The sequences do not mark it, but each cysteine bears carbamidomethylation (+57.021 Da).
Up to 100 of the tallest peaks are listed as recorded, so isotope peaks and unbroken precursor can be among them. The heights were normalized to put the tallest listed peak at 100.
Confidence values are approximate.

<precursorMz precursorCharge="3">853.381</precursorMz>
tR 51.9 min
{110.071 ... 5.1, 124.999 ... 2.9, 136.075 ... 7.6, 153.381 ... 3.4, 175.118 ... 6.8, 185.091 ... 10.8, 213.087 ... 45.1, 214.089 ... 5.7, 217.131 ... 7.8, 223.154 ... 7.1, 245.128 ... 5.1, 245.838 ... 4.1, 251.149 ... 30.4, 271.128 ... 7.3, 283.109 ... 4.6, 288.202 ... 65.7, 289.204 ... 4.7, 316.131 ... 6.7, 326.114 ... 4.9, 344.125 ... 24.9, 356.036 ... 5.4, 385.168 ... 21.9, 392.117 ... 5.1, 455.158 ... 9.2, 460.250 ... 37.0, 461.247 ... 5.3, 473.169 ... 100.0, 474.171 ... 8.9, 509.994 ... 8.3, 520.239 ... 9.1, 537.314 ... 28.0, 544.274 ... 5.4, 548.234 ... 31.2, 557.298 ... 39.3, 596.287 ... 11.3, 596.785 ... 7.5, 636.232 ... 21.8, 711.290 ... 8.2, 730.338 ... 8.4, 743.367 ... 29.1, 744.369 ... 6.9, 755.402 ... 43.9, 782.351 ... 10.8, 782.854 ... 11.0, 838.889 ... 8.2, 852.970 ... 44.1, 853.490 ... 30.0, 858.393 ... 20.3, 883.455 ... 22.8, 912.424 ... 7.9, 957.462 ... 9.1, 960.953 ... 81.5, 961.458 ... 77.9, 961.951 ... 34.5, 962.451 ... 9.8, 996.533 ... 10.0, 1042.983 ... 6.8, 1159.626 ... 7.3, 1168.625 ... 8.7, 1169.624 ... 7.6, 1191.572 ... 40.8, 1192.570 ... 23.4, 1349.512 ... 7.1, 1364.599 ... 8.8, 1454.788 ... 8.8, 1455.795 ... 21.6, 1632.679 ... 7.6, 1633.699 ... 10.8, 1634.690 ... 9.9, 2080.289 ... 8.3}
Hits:
1. (+42.01)-DGMEYPFIGEGEPHVDGEPGDLR | 0.90
Chemical formula: C111H160N28O40S
Calculated mass: 2557.1067 Da
Bonds covered: 12 of 22
Observed mass: 2557.121 Da
Interpreted peaks:
| m/z | ion |
|---|---|
| 110.07 | H immonium |
| 136.08 | Y immonium |
| 175.12 | y1 |
| 288.20 | y2 |
| 289.20 | y2 M+1 |
| 460.25 | y4 |
| 544.27 | internal-PFIGE |
| 557.30 | y5 |
| 596.29 | y11++ |
| 596.79 | y11++ M+1 |
| 743.37 | y7 |
| 744.37 | y7 M+1 |
| 782.35 | y15++ |
| 782.85 | y15++ M+1 |
| 838.89 | y16++ |
| 858.39 | y8 |
| 912.42 | y17++ |
| 957.46 | y9 |
| 960.95 | y18++ |
| 961.46 | y18++ M+1 |
| 961.95 | y18++ M+2 |
| 962.45 | y18++ M+3 |
| 1191.57 | y11 |
| 1192.57 | y11 M+1 |

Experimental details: The sample was obtained from Homo sapiens. The proteins were cleaved with trypsin. Fragmented by HCD.